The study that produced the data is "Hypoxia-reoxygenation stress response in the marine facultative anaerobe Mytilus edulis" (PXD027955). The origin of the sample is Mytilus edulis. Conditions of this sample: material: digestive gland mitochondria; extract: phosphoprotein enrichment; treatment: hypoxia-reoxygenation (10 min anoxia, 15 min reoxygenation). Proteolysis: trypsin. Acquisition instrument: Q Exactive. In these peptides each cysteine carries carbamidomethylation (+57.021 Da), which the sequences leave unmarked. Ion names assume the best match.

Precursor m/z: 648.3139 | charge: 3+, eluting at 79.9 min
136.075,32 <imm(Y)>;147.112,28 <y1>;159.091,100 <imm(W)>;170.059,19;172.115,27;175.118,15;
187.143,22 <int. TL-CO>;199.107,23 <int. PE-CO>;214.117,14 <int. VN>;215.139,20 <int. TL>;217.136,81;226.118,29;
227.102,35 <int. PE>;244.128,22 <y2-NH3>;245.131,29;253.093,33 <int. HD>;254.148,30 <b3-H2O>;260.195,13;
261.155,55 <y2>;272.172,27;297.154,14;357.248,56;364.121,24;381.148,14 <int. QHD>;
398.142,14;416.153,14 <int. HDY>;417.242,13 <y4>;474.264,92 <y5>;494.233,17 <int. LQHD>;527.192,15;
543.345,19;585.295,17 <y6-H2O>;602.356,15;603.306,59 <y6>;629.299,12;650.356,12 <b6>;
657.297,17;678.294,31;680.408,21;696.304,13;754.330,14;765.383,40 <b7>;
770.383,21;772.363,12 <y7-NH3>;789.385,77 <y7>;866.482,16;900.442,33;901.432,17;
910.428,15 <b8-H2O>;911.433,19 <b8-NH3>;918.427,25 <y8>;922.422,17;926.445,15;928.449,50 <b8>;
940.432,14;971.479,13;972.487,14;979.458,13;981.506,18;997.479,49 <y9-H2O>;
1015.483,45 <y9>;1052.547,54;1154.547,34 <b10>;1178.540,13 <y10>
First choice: GTLLQHDYPEWEGGVNK (99%)
Mods: none
Calculated monoisotopic mass: 1941.9221 Da
Mass error: -1.1 ppm
Matched intensity: 58%
Cleavages seen: 10 of 16
Observed mass: 1941.920 Da
Residues whose order the peaks leave open: G1-H6, G14-V15